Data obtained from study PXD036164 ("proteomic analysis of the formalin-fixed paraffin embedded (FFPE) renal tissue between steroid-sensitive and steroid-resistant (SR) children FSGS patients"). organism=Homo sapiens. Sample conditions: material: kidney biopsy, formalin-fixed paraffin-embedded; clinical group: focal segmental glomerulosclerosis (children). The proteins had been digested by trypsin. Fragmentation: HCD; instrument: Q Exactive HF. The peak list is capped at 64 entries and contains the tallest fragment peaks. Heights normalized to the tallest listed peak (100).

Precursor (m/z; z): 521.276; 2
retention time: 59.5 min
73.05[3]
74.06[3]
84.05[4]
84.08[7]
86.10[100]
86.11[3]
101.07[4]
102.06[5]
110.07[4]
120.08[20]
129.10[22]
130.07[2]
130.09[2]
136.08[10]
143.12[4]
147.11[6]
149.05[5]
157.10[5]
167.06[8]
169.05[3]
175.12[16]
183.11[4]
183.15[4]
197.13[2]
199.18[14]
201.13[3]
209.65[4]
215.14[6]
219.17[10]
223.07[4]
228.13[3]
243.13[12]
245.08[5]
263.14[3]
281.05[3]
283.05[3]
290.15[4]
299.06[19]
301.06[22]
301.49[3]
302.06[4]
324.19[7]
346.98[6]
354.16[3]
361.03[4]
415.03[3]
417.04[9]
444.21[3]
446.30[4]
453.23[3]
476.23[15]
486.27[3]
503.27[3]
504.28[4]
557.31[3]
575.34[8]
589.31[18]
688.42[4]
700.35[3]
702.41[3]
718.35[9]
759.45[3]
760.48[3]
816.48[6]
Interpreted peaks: 175.12 (y1); 290.15 (y2); 476.23 (y3); 589.31 (y4); 718.35 (y5); 324.19 (b3); 453.23 (b4); 84.05 (a1); 183.11 (a2); 86.10 (imm. L/I); 101.07 (imm. Q); 102.06 (imm. E)
Possible identities: {"(-17.03)-QVLELWDR": "99%"}
Modified residues: cyclisation to pyroglutamate on the N-terminus
Elemental formula: C48H72N12O14
Intensity explained: 38%
Cleavages seen: 5 of 7
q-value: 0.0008
Protein's organism: Homo sapiens
Order taken from the database: Q1-L3